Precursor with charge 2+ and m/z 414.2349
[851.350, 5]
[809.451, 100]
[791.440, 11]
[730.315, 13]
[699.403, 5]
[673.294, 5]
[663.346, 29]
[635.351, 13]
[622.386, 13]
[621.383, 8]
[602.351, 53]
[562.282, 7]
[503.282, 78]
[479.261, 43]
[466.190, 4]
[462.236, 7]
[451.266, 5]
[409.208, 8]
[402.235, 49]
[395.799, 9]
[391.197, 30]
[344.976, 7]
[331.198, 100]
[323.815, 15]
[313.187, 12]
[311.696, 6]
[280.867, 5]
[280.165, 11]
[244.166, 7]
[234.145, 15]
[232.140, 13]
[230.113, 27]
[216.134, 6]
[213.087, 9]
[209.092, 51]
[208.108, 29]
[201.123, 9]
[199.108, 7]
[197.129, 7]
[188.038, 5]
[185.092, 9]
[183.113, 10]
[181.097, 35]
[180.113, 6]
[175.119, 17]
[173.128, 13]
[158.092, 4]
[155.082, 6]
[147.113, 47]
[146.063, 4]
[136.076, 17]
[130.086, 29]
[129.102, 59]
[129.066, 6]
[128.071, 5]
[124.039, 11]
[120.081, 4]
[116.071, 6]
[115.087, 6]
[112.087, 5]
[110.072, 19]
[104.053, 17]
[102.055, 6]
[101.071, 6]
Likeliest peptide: QPVTAPSK, 99%
Modifications: none
Formula: C36H62N10O12
Theoretical neutral mass: 826.4549 Da
Precursor error: +0.5 ppm
Explained intensity: 56%
Bond coverage: 7 of 7
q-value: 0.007
Explained peaks: 101.071 -> a1; 129.102 -> y1-H2O; 130.086 -> y1-NH3; 147.113 -> y1; 173.128 -> internal VT-CO; 183.113 -> internal VT-H2O; 185.092 -> internal PS; 197.129 -> internal PV; 201.123 -> internal VT; 208.108 -> b2-H2O; 209.092 -> b2-NH3; 216.134 -> y2-H2O; 234.145 -> y2; 313.187 -> y3-H2O; 331.198 -> y3; 402.235 -> y4; 409.208 -> b4-NH3; 479.261 -> b5-H2O; 503.282 -> y5; 602.351 -> y6; 663.346 -> b7-H2O; 699.403 -> y7

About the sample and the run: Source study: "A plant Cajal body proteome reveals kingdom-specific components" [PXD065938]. The origin of the sample is Nicotiana benthamiana. Digestion of the proteins employed trypsin. Processing: isotope clusters collapsed and converted to charge 1; other peaks left as measured.